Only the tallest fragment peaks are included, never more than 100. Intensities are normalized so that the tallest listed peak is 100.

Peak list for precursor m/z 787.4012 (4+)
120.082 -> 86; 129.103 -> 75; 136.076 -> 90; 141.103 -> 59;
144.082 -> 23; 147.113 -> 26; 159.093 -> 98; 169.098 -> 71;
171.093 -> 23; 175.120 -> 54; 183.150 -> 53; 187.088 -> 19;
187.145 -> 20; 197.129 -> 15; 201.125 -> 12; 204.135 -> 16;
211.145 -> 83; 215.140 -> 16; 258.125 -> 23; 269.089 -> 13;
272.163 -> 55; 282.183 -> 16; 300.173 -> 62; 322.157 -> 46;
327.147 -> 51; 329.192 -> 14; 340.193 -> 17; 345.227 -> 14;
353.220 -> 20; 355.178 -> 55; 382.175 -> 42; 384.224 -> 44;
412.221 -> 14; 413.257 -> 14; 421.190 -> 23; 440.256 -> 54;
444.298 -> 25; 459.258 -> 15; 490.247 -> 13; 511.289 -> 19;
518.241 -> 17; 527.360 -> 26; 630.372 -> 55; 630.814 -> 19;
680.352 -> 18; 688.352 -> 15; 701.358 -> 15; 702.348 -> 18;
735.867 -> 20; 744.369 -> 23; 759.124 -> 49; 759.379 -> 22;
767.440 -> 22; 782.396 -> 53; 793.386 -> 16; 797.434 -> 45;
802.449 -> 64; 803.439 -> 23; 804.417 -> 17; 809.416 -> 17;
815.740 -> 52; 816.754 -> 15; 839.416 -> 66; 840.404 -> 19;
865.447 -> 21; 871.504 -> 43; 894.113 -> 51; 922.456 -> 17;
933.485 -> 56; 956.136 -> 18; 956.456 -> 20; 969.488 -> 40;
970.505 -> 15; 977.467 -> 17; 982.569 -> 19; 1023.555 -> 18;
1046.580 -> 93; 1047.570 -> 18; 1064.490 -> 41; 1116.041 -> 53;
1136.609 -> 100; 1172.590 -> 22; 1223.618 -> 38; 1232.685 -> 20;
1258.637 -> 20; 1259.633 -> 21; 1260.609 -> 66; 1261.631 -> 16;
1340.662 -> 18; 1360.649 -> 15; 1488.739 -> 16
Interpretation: IPAWYATLEEDQLKEVGAYSDHWVVAR
Match confidence: high
PTMs: none; Elemental formula: C145H212N36O43; Precursor error: +7.9 ppm; Cleavages seen: 18 of 26; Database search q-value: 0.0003; Neutral mass: 3145.576 Da
Assigned peaks: imm W (159.093); imm Y (136.076); b2 (211.145); y11 (1260.609); y22(3+) (839.416); y5 (630.372); int PAW (355.178); y1 (175.120); a2 (183.150); y19(2+) (1116.041); y21(3+) (815.740); y26(4+) (759.124); y6(2+) (384.224); y8 (969.488); y4 (444.298); int AWY (421.190); y19(3+) (744.369); y6 (767.440); y20(2+) (1172.590); y26(4+) 13C (759.379); y15(2+) (865.447); y22(2+) (1258.637); y13-H2O(2+) (735.867); y11(2+) (630.814); y12(2+) (680.352); b6 (702.348); int PAWY (518.241); b3 (282.183); y13 (1488.739); y18(3+) (701.358); y3 (345.227)

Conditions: The sample comes from Arabidopsis thaliana. Recorded for this sample: strain: Col-0; genotype: wild type; material: seedlings (cotyledons); treatment: none (no lincomycin); time: 6 days after sowing; extract: soluble protein fraction. The digesting enzyme was trypsin. Mass spectrometer: Q Exactive.